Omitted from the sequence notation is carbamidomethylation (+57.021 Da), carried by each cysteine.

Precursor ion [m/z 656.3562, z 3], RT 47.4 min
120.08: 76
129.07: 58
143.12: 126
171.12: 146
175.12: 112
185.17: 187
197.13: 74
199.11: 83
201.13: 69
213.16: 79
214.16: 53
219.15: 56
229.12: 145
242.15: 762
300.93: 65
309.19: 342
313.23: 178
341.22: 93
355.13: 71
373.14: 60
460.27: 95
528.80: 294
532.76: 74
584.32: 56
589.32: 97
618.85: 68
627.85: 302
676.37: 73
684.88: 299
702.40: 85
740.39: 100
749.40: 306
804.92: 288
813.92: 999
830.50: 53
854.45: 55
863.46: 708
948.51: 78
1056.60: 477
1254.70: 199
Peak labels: 175.12 (y1 +R); 460.27 (y3 +WV); 589.32 (y4 +E); 702.40 (y5 +I); 830.50 (y6 +K); 1056.60 (y8 +PE); 528.80 (y8 2+); 1254.70 (y10 +PT); 627.85 (y10 2+); 684.88 (y11 2+ +N); 749.40 (y12 2+ +E); 813.92 (y13 2+ +E); 863.46 (y14 2+ +V); 948.51 (y16 2+ +GL); 129.07 (b2 +AG); 242.15 (b3 +L); 341.22 (b4 +V); 618.85 (y10-H2O 2+); 676.37 (y11-NH3 2+); 740.39 (y12-H2O 2+); 804.92 (y13-H2O 2+); 854.45 (y14-H2O 2+); 214.16 (a3); 313.23 (a4); 143.12 (int. GL-CO); 171.12 (int. GL); 185.17 (int. LV-CO); 199.11 (int. PT); 201.13 (int. VE-CO); 213.16 (int. LV); 229.12 (int. VE); 355.13 (int. EEN-H2O); 373.14 (int. EEN)
Peptide: AGLVEENPTPEKIEWVR (prob. 99%)
Modifications: none
Calculated mass: 1966.0160 Da
Error: +15.6 ppm
Intensity explained: 90%
Species: Carnobacterium divergens
Neutral mass: 1966.047 Da
Order not shown by the fragments: P8-T9, P10-E11, W15-V16

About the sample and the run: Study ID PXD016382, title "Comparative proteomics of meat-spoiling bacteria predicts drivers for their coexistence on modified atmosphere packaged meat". Recorded for this sample: material: bacterial cells; medium: meat simulation medium; time: exponential growth phase. Digestion of the proteins employed trypsin. Peptides were fragmented with HCD and the spectra were recorded on Q Exactive HF-X.